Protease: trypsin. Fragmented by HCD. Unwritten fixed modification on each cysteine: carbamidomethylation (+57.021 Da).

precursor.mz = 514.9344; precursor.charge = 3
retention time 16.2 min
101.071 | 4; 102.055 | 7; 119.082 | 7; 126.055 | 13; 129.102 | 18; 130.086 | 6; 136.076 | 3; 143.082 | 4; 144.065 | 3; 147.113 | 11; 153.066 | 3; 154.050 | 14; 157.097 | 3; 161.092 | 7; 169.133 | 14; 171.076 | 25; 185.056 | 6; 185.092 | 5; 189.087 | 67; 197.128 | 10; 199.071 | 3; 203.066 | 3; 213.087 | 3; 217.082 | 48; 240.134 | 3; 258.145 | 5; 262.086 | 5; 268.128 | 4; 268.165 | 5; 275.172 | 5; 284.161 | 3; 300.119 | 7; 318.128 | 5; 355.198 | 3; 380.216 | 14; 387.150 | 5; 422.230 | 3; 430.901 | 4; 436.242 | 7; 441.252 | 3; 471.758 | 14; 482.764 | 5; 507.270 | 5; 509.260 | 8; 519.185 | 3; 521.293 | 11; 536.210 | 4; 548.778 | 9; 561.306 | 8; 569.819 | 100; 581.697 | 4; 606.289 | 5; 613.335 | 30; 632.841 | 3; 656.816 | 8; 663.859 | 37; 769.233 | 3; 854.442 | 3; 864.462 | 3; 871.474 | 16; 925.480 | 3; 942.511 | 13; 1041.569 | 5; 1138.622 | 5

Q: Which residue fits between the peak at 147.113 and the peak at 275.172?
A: The gap comes to 128.059. The residue that fits is glutamine (Q), residue mass 128.059.

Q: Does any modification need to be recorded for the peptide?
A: No, there is none to report.

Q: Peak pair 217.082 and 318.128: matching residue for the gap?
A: Delta = 101.046; match: threonine (T) (residue mass 101.048).

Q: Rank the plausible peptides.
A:
1. SETSPVAPRAGSQQK - high

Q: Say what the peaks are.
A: 101.071 = imm. Q, 102.055 = imm. E, 129.102 = y1-H2O, 130.086 = y1-NH3, 147.113 = y1, 157.097 = internal-SP-CO, 169.133 = internal-PV-CO, 185.092 = internal-SP, 189.087 = a2, 197.128 = internal-PV, 199.071 = b2-H2O, 217.082 = b2, 258.145 = y2-NH3, 268.165 = internal-PVA, 275.172 = y2, 284.161 = internal-SPV, 300.119 = b3-H2O, 318.128 = b3, 355.198 = internal-SPVA, 387.150 = b4-H2O, 436.242 = y8++, 471.758 = y9++, 509.260 = precursor-NH3+++, 521.293 = y10++, 561.306 = y11-NH3++, 569.819 = y11++, 613.335 = y12++, 663.859 = y13++, 854.442 = y8-NH3, 871.474 = y8, 925.480 = b9, 942.511 = y9, 1138.622 = y11

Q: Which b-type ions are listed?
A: b2, b3 and b9.

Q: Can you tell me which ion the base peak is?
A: mz=569.819; ion=y11++; description=the last 11 residues (PVAPRAGSQQK), charge 2+